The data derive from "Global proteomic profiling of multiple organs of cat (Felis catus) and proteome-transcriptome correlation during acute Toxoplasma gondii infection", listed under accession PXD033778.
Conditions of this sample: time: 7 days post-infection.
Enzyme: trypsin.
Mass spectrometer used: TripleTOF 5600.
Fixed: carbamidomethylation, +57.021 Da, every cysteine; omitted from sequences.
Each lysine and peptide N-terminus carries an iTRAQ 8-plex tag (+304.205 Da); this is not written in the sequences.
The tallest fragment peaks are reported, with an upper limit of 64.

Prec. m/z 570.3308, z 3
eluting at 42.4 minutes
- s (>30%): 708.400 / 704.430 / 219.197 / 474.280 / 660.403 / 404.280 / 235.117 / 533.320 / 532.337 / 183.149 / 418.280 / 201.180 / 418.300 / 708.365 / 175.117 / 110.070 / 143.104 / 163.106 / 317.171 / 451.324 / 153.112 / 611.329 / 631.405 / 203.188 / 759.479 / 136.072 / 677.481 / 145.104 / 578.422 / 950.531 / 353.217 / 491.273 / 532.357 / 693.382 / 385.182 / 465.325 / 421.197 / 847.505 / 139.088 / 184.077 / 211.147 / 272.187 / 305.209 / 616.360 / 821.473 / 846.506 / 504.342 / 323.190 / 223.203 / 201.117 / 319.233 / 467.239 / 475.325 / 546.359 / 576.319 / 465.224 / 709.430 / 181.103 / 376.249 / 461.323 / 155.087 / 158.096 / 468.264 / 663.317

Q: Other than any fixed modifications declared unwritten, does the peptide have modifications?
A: No modification to report.

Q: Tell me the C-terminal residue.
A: Arginine, symbol R.

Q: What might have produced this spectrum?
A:
1. LNQVELPHWLR (0.99)

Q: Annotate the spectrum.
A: imm. H = 110.070, y1-NH3 = 158.096, y1 = 175.117, b1 = 418.300, int(PHW) = 421.197, y3 = 474.280, a2 = 504.342, b2 = 532.337, y4 = 611.329, b3 = 660.403, y5 = 708.400, b4 = 759.479, y6 = 821.473, y7 = 950.531

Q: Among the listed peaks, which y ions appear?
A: y1, y3, y4, y5, y6 and y7.

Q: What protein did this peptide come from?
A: Phosphatidylserine decarboxylase proenzyme, mitochondrial (PISD, A0ABI8AL21), residues 152 to 162.

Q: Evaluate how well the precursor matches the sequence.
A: -1.3 ppm, based on a calculated m/z of 570.3315.

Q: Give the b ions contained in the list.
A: b1, b2, b3 and b4.